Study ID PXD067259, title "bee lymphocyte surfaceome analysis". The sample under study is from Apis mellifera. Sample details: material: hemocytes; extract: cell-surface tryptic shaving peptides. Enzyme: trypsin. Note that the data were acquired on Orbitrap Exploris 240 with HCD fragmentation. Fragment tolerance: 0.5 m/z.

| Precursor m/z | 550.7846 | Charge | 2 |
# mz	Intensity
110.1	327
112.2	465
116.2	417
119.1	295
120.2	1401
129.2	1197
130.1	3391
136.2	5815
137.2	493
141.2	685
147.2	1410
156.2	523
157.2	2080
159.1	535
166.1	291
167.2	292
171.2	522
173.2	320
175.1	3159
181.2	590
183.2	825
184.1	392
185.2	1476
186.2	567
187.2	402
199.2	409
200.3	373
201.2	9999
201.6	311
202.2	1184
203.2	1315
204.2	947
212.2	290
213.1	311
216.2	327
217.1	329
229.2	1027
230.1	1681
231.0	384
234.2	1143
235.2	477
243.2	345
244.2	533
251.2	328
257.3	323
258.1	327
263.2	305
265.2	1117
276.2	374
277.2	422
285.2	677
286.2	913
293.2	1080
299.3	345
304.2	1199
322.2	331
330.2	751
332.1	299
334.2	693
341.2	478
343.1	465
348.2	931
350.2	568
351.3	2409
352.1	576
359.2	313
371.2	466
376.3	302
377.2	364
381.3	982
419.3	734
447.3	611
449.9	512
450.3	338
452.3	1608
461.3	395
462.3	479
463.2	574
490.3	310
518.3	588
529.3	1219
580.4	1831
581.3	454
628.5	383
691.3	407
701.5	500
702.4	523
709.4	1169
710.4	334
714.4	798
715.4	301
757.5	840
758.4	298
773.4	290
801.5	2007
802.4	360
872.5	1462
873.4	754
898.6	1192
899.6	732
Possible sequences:
1) TTPSYVAFSK | 99%
Elemental formula: C51H77N11O16
Mass error: -0.3 ppm
Matched intensity: 33%
Protein: Heat shock protein cognate 5 (408605, A0A7M6ULL9)
Position in protein: 91-100
Organism: Apis mellifera
Precursor neutral mass: 1099.555 Da
Order taken from the database: Y5-V6
Ions assigned:
120.2  immonium F
129.2  y1-H2O
130.1  y1-NH3
136.2  immonium Y
147.2  y1
175.1  a2
185.2  b2-H2O
203.2  b2
216.2  y2-H2O
234.2  y2
381.3  y3
452.3  y4
702.4  b7-H2O
714.4  y6
715.4  y6 isotope
801.5  y7
802.4  y7 isotope
898.6  y8
899.6  y8 isotope